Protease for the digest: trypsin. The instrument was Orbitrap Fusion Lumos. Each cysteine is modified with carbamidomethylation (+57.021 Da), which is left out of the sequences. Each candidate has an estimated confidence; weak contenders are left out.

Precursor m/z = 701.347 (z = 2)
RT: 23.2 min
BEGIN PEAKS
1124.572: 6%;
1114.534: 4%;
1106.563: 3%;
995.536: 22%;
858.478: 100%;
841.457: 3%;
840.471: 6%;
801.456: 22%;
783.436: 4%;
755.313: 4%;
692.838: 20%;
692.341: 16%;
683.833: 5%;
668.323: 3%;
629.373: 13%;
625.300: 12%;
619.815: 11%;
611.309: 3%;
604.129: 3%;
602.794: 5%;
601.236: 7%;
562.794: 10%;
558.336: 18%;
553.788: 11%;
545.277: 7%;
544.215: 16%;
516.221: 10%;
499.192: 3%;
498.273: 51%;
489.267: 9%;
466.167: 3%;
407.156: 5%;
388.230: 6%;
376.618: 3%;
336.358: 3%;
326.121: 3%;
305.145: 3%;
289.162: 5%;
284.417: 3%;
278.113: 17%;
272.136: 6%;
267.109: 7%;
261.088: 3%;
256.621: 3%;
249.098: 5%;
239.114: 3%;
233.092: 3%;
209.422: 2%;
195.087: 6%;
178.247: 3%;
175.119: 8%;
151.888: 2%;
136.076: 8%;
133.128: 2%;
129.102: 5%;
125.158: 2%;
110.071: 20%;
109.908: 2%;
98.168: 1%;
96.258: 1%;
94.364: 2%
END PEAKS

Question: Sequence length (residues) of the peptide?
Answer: Its length is 13 residues.

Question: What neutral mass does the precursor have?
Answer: 1400.679 Da, the result of (m/z minus 1.00728) times 2.

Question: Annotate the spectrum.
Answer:
175.119,y1
289.162,y2
388.230,y3
558.336,y5
629.373,y6
801.456,y8
858.478,y9
995.536,y10
498.273,y10(2+)
1124.572,y11
562.794,y11(2+)
619.815,y12(2+)
278.113,b2
407.156,b3
544.215,b4
601.236,b5
272.136,y2-NH3
840.471,y9-H2O
841.457,y9-NH3
489.267,y10-H2O(2+)
1106.563,y11-H2O
553.788,y11-H2O(2+)
261.088,b2-NH3
755.313,b7-H2O
516.221,a4
692.341,parent-H2O(2+)
692.838,parent-NH3(2+)
195.087,internal-HG
239.114,internal-EH-CO
249.098,internal-EH-H2O
267.109,internal-EH
110.071,immonium H
136.076,immonium Y

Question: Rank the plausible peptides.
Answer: YNEHGTAAGIVNR (very high)